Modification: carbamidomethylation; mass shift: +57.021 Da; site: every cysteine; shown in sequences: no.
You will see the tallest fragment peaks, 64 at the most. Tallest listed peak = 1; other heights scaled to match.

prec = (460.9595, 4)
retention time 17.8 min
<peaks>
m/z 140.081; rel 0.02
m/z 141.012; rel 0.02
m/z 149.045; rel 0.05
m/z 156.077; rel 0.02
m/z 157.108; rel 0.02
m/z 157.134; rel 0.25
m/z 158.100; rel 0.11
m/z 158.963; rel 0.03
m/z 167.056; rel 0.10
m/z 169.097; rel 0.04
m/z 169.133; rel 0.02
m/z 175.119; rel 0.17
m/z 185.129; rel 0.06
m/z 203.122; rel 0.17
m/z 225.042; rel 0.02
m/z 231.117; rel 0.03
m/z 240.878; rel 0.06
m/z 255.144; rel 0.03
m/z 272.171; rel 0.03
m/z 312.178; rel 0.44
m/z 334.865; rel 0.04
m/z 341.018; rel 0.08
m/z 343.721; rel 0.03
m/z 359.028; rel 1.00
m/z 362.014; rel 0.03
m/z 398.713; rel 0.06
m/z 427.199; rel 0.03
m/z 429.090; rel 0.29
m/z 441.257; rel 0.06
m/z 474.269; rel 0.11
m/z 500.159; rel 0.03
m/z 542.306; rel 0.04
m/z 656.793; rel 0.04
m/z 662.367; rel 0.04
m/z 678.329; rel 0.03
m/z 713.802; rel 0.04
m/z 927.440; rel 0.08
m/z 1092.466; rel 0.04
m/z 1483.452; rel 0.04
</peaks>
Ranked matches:
1. AIMVDCSHGNSNKDHR - probable
Modified residues: only the fixed ones; Molecular formula: C72H117N27O26S2; Monoisotopic mass: 1839.8104 Da; Precursor mass error: -0.8 ppm; Matched intensity: 29%; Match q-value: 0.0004; Taxon: Madurella mycetomatis; Neutral mass: 1839.809 Da; Termini: one end was not made by the enzyme
Fragment matches: 312.178 is y2, 157.134 is a2, 175.119 is y1, 927.440 is y8, 185.129 is b2, 713.802 is y12(2+), 500.159 is DCSH internal, 157.108 is y1-H2O

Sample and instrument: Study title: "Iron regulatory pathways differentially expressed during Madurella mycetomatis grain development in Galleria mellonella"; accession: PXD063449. The material is from Madurella mycetomatis. Conditions of this sample: strain: MM55; material: mycelia; treatment: iron limitation; time: 7 days; medium: iron-deplete yeast nitrogen base with glucose and glutamine, pH 6.5; extract: SDS lysate, FASP tryptic digest. Protease for the digest: trypsin. Instrument = Q Exactive; fragmentation = HCD.